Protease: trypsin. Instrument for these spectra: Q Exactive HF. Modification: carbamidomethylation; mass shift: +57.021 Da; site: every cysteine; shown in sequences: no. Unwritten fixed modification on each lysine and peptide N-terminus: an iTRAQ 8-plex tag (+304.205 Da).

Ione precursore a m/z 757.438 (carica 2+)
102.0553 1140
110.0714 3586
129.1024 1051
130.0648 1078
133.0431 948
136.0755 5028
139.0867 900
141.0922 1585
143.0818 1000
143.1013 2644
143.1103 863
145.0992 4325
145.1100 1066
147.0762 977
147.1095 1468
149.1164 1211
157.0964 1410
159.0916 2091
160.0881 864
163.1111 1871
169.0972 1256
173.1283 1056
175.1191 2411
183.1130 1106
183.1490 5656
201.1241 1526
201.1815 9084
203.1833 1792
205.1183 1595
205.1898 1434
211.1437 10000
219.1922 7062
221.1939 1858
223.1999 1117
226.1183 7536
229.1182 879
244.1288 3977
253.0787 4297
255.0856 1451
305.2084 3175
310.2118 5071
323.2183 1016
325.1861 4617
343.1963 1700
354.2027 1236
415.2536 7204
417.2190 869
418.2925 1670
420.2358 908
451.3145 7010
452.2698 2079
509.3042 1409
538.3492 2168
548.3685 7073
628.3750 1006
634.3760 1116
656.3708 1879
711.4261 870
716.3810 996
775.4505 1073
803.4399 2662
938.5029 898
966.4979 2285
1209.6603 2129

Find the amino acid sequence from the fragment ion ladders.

Neutral mass 1512.861 Da (precursor m/z 757.438, 2+).

y-ion ladder, read starting at the C-terminus, from H2O plus a proton (19.018):
y1 451.3145: +432.2967 = K(+304.21)
y2 548.3685: +97.0540 = P
y3 711.4261: +163.0576 = Y
Remaining mass between the last y ion and MH+: 802.44 = a gap (residues unknown)

Reading the b ions from the N-terminus, with a proton (1.007) as the start:
b2 509.3042: +508.2969 = maybe F + G, after taking off the terminal +304.21; order not shown
b3 656.3708: +147.0666 = F
b4 803.4399: +147.0691 = F
b5 966.4979: +163.0580 = Y
The gap from the last b ion to the whole peptide (MH+, less water) is 529.36, which corresponds to maybe K(+304.21) + P; order not shown

Together the steps give <508.2969>FFYPK, with each open stretch written as its mass.

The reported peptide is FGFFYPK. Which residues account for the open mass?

(itraq8)-FG weighs 508.295, for the gap of 508.2969.
Calculated mass 1512.859 Da; observed 1512.861 Da.

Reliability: 95%
Ions assigned: 136.0755 imm. Y | 451.3145 y1 | 509.3042 b2 | 548.3685 y2 | 628.3750 a3 | 656.3708 b3 | 711.4261 y3 | 803.4399 b4 | 938.5029 a5 | 966.4979 b5